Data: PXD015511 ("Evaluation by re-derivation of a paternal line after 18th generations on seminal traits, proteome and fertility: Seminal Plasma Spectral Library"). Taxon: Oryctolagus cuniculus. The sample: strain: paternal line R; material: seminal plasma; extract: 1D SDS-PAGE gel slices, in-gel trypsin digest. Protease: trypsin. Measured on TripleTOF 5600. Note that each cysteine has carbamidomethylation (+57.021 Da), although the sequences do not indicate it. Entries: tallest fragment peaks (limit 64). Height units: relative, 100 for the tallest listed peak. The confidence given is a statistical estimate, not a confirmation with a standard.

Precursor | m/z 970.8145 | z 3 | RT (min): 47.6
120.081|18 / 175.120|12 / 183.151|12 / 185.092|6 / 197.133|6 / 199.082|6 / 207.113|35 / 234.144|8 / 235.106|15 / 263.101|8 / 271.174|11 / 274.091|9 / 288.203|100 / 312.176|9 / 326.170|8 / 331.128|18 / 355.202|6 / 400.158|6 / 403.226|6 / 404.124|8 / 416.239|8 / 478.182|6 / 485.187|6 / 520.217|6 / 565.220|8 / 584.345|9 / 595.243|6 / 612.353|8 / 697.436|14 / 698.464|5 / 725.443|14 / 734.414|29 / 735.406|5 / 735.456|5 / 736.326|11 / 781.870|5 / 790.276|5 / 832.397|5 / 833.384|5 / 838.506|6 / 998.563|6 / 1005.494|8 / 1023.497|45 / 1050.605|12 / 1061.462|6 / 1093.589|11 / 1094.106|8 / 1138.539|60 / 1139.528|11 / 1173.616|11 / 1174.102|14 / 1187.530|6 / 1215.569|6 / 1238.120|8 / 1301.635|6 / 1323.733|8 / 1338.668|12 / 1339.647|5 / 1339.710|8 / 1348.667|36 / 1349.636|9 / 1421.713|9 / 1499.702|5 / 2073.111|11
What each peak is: {"175.120": "y1 +R", "288.203": "y2 +I", "403.226": "y3 +D", "734.414": "y6 +FAL", "1023.497": "y9 +SSD", "1138.539": "y10 +D", "1348.667": "y12 +PI", "2073.111": "y19", "1093.589": "y20^2 +L", "1173.616": "y21^2 +C", "1238.120": "y22^2 +E", "1338.668": "y24^2 +SN", "235.106": "b2 +SF", "565.220": "b5 +SNE", "781.870": "b14^2", "271.174": "y2-17", "1005.494": "y9-18", "207.113": "a2", "263.101": "internal-DF", "326.170": "internal-PID", "404.124": "internal-NEC", "120.081": "immonium F"}
Matches:
1) SFSNECLGTTRPVIPIDSSDFALDIR: good
Modified residues: only the fixed ones; Mass error: -0.4 ppm; Explained intensity: 59%; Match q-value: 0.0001; From protein: Peptidylglycine alpha-amidating monooxygenase (PAM, G1SFR5); Residues: 38-63; Protein's organism: Oryctolagus cuniculus; Observed mass: 2909.422 Da; Stretches of unproven order: S1-F2, S3-N4, G8-I14, P15-I16, S18-D20, F21-L23